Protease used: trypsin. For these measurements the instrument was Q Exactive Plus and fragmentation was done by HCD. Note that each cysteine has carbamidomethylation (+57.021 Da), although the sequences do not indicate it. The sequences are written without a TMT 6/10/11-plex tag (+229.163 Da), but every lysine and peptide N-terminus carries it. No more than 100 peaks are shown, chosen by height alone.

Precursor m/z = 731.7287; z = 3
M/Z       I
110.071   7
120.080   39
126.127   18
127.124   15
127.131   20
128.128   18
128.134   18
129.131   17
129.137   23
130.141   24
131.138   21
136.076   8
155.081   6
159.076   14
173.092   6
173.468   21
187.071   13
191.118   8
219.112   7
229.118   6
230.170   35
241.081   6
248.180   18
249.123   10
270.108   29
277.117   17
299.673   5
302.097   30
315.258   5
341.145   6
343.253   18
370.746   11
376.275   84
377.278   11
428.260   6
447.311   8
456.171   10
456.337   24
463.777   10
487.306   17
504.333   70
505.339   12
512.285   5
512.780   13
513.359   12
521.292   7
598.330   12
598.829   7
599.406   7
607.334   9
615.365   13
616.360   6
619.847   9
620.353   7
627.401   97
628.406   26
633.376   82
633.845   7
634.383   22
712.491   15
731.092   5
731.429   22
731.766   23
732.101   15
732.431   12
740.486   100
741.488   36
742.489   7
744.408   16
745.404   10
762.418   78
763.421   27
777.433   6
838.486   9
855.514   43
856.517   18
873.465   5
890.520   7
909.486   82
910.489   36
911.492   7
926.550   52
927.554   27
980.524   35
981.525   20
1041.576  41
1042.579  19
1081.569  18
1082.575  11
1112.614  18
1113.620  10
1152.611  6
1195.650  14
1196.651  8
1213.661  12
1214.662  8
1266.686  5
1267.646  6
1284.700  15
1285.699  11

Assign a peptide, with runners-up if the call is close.
ILGNLN(deam)ADATAFEEQK, near certain

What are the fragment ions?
[(740.486, "b(5)+"), (627.401, "b(4)+"), (376.275, "y(1)+"), (633.376, "y(3)+"), (909.486, "y(5)+"), (762.418, "y(4)+"), (504.333, "y(2)+"), (926.550, "b(7)+"), (855.514, "b(6)+"), (1041.576, "b(8)+"), (120.080, "F immonium"), (910.489, "y(5)+ iso1"), (741.488, "b(5)+ iso1"), (230.170, "tag ion"), (980.524, "y(6)+"), (302.097, "internal N(deam)AD"), (763.421, "y(4)+ iso1"), (927.554, "b(7)+ iso1"), (628.406, "b(4)+ iso1"), (456.337, "b(2)+"), (130.141, "reporter"), (129.137, "reporter"), (634.383, "y(3)+ iso1"), (131.138, "reporter"), (127.131, "reporter"), (981.525, "y(6)+ iso1"), (1042.579, "b(8)+ iso1"), (343.253, "b(1)+"), (128.134, "reporter"), (126.127, "reporter"), (128.128, "reporter"), (1081.569, "y(7)+"), (1112.614, "b(9)+"), (856.517, "b(6)+ iso1"), (277.117, "internal FE"), (487.306, "y(2)-NH3+"), (129.131, "reporter"), (744.408, "y(4)-H2O+"), (127.124, "reporter"), (1284.700, "b(11)+"), (712.491, "a(5)+"), (159.076, "internal N(deam)A-CO"), (1195.650, "b(10)-H2O+"), (615.365, "y(3)-H2O+"), (187.071, "internal N(deam)A"), (513.359, "b(3)+"), (505.339, "y(2)+ iso1"), (1213.661, "b(10)+"), (1082.575, "y(7)+ iso1"), (377.278, "y(1)+ iso1"), (1285.699, "b(11)+ iso1"), (249.123, "internal FE-CO"), (1113.620, "b(9)+ iso1"), (745.404, "y(4)-H2O+ iso1"), (838.486, "b(6)-NH3+"), (1196.651, "b(10)-H2O+ iso1"), (1214.662, "b(10)+ iso1"), (191.118, "internal AF-CO"), (742.489, "b(5)+ iso2"), (599.406, "a(4)+"), (219.112, "internal AF"), (911.492, "y(5)+ iso2"), (229.118, "internal LN(deam)"), (1152.611, "y(8)+"), (173.092, "internal AT"), (155.081, "internal AT-H2O"), (315.258, "a(1)+"), (1266.686, "b(11)-H2O+")]

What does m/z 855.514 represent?
It is b(6)+ at m/z 855.514: the first 6 residues (ILGNLN), charge 1+.

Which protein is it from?
Aspartate-semialdehyde dehydrogenase (CTHT_0014710, G0S1T1, Chaetomium thermophilum), residues 219 to 234.

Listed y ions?
y1, y2, y3, y4, y5, y6, y7 and y8.